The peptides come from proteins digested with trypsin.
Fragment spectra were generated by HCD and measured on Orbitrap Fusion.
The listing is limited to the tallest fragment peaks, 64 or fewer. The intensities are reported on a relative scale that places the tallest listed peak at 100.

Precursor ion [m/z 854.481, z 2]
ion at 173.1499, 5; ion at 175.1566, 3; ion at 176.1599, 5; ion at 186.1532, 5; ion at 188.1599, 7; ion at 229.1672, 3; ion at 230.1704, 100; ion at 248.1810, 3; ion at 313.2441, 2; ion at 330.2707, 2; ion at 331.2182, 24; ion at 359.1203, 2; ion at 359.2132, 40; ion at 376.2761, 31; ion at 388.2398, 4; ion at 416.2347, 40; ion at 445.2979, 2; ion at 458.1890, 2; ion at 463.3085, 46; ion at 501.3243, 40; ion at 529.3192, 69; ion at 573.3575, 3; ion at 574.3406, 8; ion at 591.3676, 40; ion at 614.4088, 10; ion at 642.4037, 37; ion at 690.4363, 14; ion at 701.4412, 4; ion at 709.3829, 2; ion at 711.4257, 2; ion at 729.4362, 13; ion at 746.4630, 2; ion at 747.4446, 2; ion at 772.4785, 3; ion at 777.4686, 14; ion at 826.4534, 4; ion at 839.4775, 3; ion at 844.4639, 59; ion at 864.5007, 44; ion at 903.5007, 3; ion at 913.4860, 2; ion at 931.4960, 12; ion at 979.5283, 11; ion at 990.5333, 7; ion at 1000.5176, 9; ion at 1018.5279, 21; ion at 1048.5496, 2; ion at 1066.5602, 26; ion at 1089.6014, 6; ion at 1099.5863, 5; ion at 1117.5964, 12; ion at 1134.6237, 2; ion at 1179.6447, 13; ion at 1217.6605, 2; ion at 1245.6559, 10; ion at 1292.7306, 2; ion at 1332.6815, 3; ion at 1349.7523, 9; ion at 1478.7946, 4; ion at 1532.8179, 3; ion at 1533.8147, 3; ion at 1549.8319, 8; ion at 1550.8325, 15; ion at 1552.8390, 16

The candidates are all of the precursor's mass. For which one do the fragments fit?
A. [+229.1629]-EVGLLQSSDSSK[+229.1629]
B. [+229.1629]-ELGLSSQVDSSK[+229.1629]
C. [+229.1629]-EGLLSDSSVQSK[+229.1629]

[+229.1629]-EGLLSDSSVQSK[+229.1629], labeled C. Matching the b and y ions to the spectrum gives 6 for A, 12 for B and 22 for C.

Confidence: 99%
Annotation:
230.1704 tag ion
331.2182 a1
359.2132 b1
376.2761 y1
388.2398 a2
416.2347 b2
445.2979 y2-H2O
463.3085 y2
501.3243 a3
529.3192 b3
573.3575 y3-H2O
574.3406 y3-NH3
591.3676 y3
614.4088 a4
642.4037 b4
690.4363 y4
701.4412 a5
711.4257 b5-H2O
729.4362 b5
777.4686 y5
826.4534 b6-H2O
844.4639 b6
864.5007 y6
903.5007 a7
913.4860 b7-H2O
931.4960 b7
979.5283 y7
990.5333 a8
1000.5176 b8-H2O
1018.5279 b8
1048.5496 y8-H2O
1066.5602 y8
1089.6014 a9
1099.5863 b9-H2O
1117.5964 b9
1179.6447 y9
1217.6605 a10
1245.6559 b10
1292.7306 y10
1332.6815 b11
1349.7523 y11